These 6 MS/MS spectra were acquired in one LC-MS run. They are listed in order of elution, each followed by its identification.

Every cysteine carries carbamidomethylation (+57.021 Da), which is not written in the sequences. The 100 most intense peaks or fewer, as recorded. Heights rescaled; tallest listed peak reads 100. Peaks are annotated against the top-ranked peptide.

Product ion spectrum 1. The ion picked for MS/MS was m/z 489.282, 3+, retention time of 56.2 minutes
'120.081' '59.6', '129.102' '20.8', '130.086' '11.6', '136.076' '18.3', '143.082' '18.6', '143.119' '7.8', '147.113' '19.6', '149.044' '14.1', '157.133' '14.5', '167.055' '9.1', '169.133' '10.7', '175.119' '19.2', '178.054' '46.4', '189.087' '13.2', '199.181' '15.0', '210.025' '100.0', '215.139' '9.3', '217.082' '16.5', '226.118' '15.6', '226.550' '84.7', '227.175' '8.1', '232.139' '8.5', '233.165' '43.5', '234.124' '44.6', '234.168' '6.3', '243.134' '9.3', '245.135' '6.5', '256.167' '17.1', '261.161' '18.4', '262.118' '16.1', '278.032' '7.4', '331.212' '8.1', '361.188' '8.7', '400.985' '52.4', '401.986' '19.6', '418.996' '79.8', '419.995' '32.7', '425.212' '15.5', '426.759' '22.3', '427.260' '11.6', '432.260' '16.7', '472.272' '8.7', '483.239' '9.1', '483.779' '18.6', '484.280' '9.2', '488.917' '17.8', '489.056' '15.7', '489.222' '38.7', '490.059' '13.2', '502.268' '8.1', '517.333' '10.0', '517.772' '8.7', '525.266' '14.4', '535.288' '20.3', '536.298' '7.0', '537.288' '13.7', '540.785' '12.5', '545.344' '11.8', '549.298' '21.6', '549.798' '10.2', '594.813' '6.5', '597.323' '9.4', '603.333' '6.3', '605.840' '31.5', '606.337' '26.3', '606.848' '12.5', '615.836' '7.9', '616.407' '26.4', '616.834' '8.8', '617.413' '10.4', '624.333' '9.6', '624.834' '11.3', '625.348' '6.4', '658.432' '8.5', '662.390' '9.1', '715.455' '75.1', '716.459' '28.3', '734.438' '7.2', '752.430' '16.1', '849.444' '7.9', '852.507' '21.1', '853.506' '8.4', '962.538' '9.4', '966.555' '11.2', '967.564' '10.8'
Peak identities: 715.455 is y7; 605.840 is y11++; 716.459 is y7 13C; 606.337 is y11++ 13C; 426.759 is y8++; 549.298 is y10++; 852.507 is y8; 175.119 is y1; 143.082 is b2; 483.779 is y9++; 256.167 is b3; 432.260 is y4; 540.785 is y10-NH3++; 545.344 is y5; 427.260 is y8++ 13C; 966.555 is y9; 967.564 is y9 13C; 549.798 is y10++ 13C; 597.323 is y11-NH3++; 484.280 is y9++ 13C; 662.390 is y12++; 658.432 is y6; 232.139 is y2; 853.506 is y8 13C; 331.212 is y3
Top candidate: AAILMNHGLLTVGR 99%
Formula: C64H112N20O17S
Theoretical neutral mass: 1464.8235 Da

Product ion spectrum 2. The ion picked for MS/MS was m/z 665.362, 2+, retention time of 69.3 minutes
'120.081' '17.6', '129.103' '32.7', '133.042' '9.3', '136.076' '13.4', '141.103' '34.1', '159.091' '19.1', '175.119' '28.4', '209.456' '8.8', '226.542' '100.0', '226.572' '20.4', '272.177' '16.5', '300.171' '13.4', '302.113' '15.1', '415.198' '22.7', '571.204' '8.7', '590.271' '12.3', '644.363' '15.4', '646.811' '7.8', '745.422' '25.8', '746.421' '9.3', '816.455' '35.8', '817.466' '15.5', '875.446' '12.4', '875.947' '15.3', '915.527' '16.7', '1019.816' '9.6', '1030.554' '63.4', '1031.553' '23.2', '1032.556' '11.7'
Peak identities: 1030.554 is y10; 816.455 is y8; 175.119 is y1; 745.422 is y7; 1031.553 is y10 13C; 415.198 is b3; 159.091 is imm(W); 915.527 is y9; 272.177 is a2; 817.466 is y8 13C; 302.113 is internal-WD; 300.171 is b2; 1032.556 is y10 13C2; 746.421 is y7 13C
Top candidate: IWDVATGALVER 99%
Formula: C60H96N16O18
Theoretical neutral mass: 1328.7089 Da

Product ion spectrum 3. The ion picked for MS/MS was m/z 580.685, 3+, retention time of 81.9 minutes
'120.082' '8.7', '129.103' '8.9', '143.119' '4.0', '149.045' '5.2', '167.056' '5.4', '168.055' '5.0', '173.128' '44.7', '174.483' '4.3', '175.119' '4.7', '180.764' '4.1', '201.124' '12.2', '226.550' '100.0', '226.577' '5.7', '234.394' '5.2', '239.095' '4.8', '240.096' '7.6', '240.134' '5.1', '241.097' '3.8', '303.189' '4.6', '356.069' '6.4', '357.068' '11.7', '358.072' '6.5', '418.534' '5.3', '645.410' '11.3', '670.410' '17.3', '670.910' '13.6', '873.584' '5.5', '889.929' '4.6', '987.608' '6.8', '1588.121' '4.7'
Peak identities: 173.128 is a2; 670.410 is y12++; 670.910 is y12++ 13C; 201.124 is b2; 645.410 is y5; 120.082 is imm(F); 987.608 is y8; 240.134 is internal-PAA; 175.119 is y1
Top candidate: TVTVPAALDKVPLFIR 90%
Formula: C82H138N20O21
Theoretical neutral mass: 1739.0345 Da

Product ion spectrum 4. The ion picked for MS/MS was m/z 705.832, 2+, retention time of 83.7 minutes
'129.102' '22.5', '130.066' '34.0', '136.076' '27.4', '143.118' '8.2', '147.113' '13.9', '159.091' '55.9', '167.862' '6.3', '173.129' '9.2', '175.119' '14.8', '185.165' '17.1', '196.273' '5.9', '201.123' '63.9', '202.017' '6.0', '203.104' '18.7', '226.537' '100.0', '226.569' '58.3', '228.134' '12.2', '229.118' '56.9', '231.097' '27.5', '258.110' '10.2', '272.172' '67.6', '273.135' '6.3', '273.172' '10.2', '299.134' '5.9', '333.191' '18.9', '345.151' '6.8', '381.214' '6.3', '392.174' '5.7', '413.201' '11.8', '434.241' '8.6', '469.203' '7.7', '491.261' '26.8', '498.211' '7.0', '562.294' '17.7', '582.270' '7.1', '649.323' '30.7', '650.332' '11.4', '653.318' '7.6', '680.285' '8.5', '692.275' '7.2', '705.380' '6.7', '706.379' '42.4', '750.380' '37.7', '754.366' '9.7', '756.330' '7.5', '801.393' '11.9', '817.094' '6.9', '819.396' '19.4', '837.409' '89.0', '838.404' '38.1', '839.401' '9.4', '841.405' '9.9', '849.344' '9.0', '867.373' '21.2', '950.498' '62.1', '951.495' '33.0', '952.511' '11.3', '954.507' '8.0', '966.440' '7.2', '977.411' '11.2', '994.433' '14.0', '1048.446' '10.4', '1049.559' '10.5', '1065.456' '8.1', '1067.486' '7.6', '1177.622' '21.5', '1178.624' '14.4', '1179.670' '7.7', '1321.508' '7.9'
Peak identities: 272.172 is y2; 231.097 is b2; 867.373 is y7; 203.104 is a2; 175.119 is y1; 413.201 is b4-H2O; 1067.486 is y9; 582.270 is y10-NH3++
Top candidate: TELSLSDMFDPR 90%
Formula: C60H95N15O22S
Theoretical neutral mass: 1409.6497 Da

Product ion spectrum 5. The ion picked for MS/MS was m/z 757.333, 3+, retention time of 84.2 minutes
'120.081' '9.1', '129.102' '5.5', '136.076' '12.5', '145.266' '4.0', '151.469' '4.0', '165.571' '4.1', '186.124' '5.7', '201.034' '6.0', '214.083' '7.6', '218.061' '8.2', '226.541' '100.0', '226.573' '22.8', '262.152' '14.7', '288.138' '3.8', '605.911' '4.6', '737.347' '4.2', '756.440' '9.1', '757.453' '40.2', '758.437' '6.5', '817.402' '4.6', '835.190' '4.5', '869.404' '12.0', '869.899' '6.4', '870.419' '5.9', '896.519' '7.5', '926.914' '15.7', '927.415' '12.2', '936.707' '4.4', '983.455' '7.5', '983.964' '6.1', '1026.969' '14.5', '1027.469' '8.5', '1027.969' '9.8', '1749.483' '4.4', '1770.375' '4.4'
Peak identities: 926.914 is y15++; 262.152 is y2; 1026.969 is y17++; 136.076 is imm(Y); 927.415 is y15++ 13C; 869.404 is y14++; 1027.969 is y17++ 13C2; 1027.469 is y17++ 13C; 218.061 is b2; 983.455 is y16++; 869.899 is y14++ 13C; 983.964 is y16++ 13C
Top candidate: GCSLDGDADRLMYYYLDSR 90%
Formula: C96H144N26O34S2
Theoretical neutral mass: 2268.9780 Da

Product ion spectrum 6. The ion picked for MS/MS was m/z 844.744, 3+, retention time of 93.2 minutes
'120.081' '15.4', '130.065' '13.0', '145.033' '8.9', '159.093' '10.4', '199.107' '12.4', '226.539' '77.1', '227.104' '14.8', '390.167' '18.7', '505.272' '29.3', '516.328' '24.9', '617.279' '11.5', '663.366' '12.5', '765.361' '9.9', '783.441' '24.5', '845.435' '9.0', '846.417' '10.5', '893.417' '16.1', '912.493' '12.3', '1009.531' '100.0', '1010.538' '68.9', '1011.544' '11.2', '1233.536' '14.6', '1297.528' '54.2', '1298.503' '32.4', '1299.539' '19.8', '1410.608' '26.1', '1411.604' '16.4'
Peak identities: 1009.531 is y8; 1010.538 is y8 13C; 1297.528 is b10; 505.272 is y8++; 1410.608 is b11; 516.328 is b4; 783.441 is y6; 390.167 is internal-PEY; 1411.604 is b11 13C; 893.417 is b7; 120.081 is imm(F); 227.104 is internal-PE; 663.366 is b5; 199.107 is internal-PE-CO; 912.493 is y7; 1011.544 is y8 13C2
Top candidate: RVFIM[+15.9949]DDCEDLIPEYLNFVK 90%
Formula: C114H174N26O35S2
Theoretical neutral mass: 2531.2076 Da

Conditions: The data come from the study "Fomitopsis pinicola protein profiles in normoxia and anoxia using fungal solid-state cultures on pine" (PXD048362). Derived from Fomitopsis pinicola. Protein digestion was performed with trypsin. Mass spectrometer used: Orbitrap Exploris 480.